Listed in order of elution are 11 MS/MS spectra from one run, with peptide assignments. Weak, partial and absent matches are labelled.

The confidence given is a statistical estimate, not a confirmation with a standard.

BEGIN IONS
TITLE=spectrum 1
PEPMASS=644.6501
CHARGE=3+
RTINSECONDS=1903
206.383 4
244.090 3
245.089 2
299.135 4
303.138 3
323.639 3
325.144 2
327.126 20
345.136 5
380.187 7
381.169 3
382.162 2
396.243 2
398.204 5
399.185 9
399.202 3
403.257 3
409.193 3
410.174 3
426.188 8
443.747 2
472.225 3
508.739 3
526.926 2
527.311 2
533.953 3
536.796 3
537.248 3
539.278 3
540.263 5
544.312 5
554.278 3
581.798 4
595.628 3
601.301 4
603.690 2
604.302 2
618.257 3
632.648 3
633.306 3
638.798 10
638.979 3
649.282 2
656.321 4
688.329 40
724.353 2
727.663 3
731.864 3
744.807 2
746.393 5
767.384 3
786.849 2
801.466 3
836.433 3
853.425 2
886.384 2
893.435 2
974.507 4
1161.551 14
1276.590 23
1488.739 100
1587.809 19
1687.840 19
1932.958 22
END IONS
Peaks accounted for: 544.312 is y5+ | 801.466 is y7+ +KD[Methyl] | 1161.551 is y11+ | 1276.590 is y12+ +D | 638.798 is y12++ | 688.329 is y13++ +V | 1488.739 is y14+ +I | 1587.809 is y15+ +V | 244.090 is b2+ +EN | 345.136 is b3+ +T | 656.321 is y6-NH3+ | 836.433 is y16-NH3++ | 893.435 is y17-NH3++ | 327.126 is b3-H2O+ | 426.188 is b4-H2O+ | 539.278 is b5-H2O+ | 540.263 is b5-NH3+ | 638.979 is parent-NH3+++
Ranked matches:
- ENTVIVDGMGDKD[Methyl]AIANR (very low)
- ENTVIVDGMGD[Methyl]KDAIANR (very low)
The doubt is over which residue is modified.

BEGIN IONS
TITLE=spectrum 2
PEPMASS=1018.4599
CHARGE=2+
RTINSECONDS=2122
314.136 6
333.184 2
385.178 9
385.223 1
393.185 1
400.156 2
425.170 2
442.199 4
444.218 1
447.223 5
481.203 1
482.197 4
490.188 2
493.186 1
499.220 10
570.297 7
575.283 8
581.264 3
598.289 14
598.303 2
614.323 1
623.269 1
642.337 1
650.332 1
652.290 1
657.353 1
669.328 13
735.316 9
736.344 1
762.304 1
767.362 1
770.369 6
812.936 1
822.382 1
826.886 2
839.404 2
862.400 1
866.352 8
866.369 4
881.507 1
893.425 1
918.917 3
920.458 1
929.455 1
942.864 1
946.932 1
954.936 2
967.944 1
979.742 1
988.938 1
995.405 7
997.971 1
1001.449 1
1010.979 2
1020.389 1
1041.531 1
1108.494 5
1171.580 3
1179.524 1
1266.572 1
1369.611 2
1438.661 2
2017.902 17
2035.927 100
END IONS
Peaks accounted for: 333.184 is y3+ +SAR | 447.223 is y4+ +N | 575.283 is y5+ +Q | 735.316 is y6+ +C[Carbamidomethyl] | 866.369 is y7+ +M | 995.405 is y8+ +E | 1108.494 is y9+ +L | 1179.524 is y10+ +A | 1266.572 is y11+ +S | 1438.661 is y13+ +AT | 918.917 is y18++ | 385.178 is b4+ | 442.199 is b5+ +G | 499.220 is b6+ +G | 598.289 is b7+ +V | 669.328 is b8+ +A | 770.369 is b9+ +T | 1041.531 is b12+ +SAL | 425.170 is b5-NH3+ | 482.197 is b6-NH3+ | 581.264 is b7-NH3+ | 652.290 is b8-NH3+ | 839.404 is b10-H2O+ | 570.297 is a7+ | 2035.927 is parent+
Ranked matches:
- [Carbamidomethyl]-AANAGGVATSALEMC[Carbamidomethyl]QNSAR (moderate)

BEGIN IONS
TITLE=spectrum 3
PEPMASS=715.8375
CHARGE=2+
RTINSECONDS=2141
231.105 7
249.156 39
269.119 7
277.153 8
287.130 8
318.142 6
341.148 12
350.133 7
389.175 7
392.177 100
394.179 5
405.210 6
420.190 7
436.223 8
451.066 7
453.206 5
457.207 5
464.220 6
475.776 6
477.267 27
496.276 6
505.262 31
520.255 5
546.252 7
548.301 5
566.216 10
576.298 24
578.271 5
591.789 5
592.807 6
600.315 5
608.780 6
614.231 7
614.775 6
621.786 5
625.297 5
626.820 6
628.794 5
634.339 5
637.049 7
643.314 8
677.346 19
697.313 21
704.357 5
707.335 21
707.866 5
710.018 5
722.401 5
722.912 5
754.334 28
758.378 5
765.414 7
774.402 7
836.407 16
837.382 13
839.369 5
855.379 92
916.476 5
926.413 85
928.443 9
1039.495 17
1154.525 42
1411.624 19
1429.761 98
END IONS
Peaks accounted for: 405.210 is y3+ +E[Methyl]SR | 697.313 is y5+ +EY | 754.334 is y6+ +G | 855.379 is y7+ +T | 926.413 is y8+ +A | 1039.495 is y9+ +I | 520.255 is y9++ | 1154.525 is y10+ +D | 277.153 is b2+ +YI | 392.177 is b3+ +D | 505.262 is b4+ +I | 576.298 is b5+ +A | 677.346 is b6+ +T | 625.297 is y11-H2O++ | 249.156 is a2+ | 477.267 is a4+ | 548.301 is a5+ | 707.335 is parent-NH3++ | 350.133 is int. GEY
Ranked matches:
- YIDIATGEYE[Methyl]SR (moderate)
- YIDIATGE[Methyl]YESR (very low)
- YIDIATGEYESR[Methyl] (very low)
The doubt is over which residue is modified.

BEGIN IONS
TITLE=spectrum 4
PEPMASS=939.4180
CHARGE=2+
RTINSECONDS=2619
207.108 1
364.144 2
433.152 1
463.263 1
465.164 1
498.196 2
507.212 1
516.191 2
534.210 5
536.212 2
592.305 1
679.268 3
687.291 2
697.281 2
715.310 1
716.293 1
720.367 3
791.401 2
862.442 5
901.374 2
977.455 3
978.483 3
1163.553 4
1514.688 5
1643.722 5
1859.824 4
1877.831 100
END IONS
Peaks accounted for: 463.263 is y4+ | 592.305 is y5+ +E | 720.367 is y6+ +Q | 791.401 is y7+ +A | 862.442 is y8+ +A | 977.455 is y9+ +D | 1163.553 is y10+ +W | 1514.688 is y13+ +STY | 1643.722 is y14+ +Q[Deamidated] | 364.144 is b3+ +SFQ[Deamidated] | 901.374 is b7+ | 534.210 is b5-H2O+ | 697.281 is b6-H2O+ | 207.108 is a2+ | 1877.831 is parent+ | 536.212 is int. YWDA
Ranked matches:
- SFQ[Deamidated]STYWDAAQEGMKK (very high)

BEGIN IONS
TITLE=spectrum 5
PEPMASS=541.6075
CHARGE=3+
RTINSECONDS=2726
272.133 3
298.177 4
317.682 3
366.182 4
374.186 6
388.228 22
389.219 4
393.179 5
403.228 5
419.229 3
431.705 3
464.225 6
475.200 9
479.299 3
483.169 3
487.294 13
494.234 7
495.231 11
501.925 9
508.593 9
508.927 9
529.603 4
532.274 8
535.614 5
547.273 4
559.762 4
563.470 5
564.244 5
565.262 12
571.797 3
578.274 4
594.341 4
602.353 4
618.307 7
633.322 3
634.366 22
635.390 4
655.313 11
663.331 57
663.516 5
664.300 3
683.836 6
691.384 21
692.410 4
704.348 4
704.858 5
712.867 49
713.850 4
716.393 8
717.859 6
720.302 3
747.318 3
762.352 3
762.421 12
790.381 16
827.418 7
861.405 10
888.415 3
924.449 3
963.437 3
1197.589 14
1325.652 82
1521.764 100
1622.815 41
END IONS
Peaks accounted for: 388.228 is y3+ +VNR | 487.294 is y4+ +V | 634.366 is y5+ +F | 317.682 is y5++ | 691.384 is y6+ +G | 762.421 is y7+ +A | 1197.589 is y11+ | 1325.652 is y12+ +Q | 663.331 is y12++ | 712.867 is y13++ +V | 1521.764 is y14+ +P | 298.177 is b3+ +TPV | 790.381 is b7+ | 861.405 is b8+ +A | 272.133 is y2-NH3+ | 704.348 is y13-NH3++ | 535.614 is parent-H2O+++ | 1622.815 is parent+
Ranked matches:
- TPVQVNEAAGFVVNR with a sodium ion in place of a proton (+21.982 Da) (unlocalised) (high)

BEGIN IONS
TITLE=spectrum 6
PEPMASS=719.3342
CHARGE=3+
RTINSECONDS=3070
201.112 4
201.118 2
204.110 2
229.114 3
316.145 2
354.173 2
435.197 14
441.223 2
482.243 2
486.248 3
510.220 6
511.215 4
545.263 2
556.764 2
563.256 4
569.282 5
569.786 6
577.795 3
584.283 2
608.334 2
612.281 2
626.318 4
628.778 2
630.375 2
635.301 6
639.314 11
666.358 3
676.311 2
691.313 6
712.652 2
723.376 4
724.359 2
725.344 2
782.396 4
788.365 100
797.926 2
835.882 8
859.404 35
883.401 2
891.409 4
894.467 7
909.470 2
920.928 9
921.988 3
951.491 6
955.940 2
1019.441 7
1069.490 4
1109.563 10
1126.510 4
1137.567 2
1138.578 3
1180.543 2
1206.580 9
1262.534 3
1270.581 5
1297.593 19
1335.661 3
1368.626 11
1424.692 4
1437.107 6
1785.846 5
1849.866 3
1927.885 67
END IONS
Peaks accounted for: no ion series assigned
Ranked matches: not identified

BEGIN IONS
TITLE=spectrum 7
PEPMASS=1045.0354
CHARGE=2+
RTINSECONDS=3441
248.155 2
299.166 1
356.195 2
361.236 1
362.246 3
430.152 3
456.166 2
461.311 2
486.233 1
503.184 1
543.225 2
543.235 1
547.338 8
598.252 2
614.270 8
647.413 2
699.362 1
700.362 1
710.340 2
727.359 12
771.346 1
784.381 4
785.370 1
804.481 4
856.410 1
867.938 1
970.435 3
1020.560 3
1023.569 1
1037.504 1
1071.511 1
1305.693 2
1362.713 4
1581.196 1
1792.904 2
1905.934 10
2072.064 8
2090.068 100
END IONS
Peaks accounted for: 547.338 is y5+ | 804.481 is y8+ +TGV | 1020.560 is y10+ +TD | 1305.693 is y13+ +GEV | 1362.713 is y14+ +G | 299.166 is b3+ +ALN | 356.195 is b4+ +G | 614.270 is b6+ +ED[Methyl] | 727.359 is b7+ +L | 784.381 is b8+ +G | 970.435 is b10+ +GE | 710.340 is b7-NH3+ | 699.362 is a7+ | 430.152 is int. NGED[Methyl]
Ranked matches:
- ALNGED[Methyl]LGGEVTDTGVSVLTK (very low)
- ALNGE[Methyl]DLGGEVTDTGVSVLTK (very low)
The doubt is over which residue is modified.

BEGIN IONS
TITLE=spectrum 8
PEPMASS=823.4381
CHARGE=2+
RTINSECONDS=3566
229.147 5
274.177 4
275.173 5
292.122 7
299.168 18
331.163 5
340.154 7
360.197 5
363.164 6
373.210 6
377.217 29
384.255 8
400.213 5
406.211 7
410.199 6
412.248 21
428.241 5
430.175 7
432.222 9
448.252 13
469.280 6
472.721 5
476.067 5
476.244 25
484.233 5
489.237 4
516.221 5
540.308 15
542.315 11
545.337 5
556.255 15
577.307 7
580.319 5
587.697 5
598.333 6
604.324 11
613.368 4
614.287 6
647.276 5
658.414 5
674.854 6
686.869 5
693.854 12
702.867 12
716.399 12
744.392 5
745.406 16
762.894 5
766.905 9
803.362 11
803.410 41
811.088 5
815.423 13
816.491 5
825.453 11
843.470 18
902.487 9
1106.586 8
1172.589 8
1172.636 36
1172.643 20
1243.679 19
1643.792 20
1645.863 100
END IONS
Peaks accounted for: no ion series assigned
Ranked matches: unidentified

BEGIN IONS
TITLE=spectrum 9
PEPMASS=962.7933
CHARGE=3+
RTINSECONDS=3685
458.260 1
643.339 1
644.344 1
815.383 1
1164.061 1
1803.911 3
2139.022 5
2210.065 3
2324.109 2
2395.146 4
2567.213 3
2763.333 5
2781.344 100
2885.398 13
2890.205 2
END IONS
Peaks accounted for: 458.260 is b5+ | 643.339 is b7+ +NA | 815.383 is b9+ +GD | 1803.911 is y15-H2O+
Ranked matches:
- LTTAANAGDYSTLPDIVLM[Carbamidomethyl]QDNSYQK (very low)
- LTTAANAGDYSTLPDIVLMQD[Carbamidomethyl]NSYQK (very low)
- LTTAANAGDYSTLPD[Carbamidomethyl]IVLMQDNSYQK (very low)
The doubt is over which residue is modified.

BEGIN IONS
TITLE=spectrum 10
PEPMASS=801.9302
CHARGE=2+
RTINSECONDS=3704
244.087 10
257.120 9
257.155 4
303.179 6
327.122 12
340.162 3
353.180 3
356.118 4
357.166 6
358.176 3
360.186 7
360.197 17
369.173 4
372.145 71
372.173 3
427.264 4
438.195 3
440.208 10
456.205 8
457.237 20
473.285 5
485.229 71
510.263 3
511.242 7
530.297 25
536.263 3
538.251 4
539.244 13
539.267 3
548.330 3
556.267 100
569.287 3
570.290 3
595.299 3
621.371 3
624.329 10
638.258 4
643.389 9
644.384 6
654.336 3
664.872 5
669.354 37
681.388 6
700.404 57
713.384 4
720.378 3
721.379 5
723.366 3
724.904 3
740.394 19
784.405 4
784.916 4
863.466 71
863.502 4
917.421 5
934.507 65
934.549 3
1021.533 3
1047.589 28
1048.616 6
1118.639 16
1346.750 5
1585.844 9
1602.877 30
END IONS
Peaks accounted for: 303.179 is y3+ +GAR | 360.197 is y4+ +G | 473.285 is y5+ +I | 530.297 is y6+ +G | 643.389 is y7+ +L | 700.404 is y8+ +G | 863.466 is y9+ +Y | 934.507 is y10+ +A | 1047.589 is y11+ +L | 1118.639 is y12+ +A | 1346.750 is y14+ +DL | 257.120 is b2+ +[Carbamidomethyl]-AQ | 372.145 is b3+ +D | 485.229 is b4+ +L | 556.267 is b5+ +A | 669.354 is b6+ +L | 740.394 is b7+ +A | 664.872 is y14-H2O++ | 539.244 is b5-NH3+ | 723.366 is b7-NH3+ | 457.237 is a4+
Ranked matches:
- [Carbamidomethyl]-AQDLALAYGLGIGGAR (moderate)

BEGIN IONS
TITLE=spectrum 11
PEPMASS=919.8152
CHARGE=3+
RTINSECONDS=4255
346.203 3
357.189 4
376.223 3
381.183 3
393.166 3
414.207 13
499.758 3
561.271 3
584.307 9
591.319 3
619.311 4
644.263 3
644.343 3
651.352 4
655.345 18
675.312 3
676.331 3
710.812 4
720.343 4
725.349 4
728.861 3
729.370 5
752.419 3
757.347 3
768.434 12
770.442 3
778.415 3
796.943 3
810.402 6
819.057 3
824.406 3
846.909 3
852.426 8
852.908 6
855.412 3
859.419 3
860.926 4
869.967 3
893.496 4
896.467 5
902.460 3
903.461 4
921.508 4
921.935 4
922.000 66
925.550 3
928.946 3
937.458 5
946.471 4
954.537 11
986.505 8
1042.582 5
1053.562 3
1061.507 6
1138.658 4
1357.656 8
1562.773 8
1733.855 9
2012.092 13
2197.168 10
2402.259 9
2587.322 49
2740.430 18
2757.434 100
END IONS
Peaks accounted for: 346.203 is y3+ +AQK | 584.307 is y5+ +TH | 655.345 is y6+ +A | 768.434 is y7+ +L | 954.537 is y9+ +SV | 1138.658 is y11+ +LA | 651.352 is y12++ +Y | 2197.168 is y21+ | 2587.322 is y24+ +WGF | 357.189 is b3+ +AVW | 414.207 is b4+ +G | 561.271 is b5+ +F | 675.312 is b6+ +N | 1357.656 is b13+ | 728.861 is b14++ +V | 810.402 is b15++ +Y | 902.460 is b17++ +LA | 720.343 is b14-NH3++ | 937.458 is b18-NH3++ | 986.505 is b19-H2O++ | 2757.434 is parent+ | 376.223 is int. VYL | 381.183 is int. ATHA
Ranked matches:
- AVWGFNGTER[Methyl]PGAVYLASVLATHAQK (low)
- AVWGFNGTE[Methyl]RPGAVYLASVLATHAQK (low)
The doubt is over which residue is modified.

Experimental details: Enzyme: trypsin.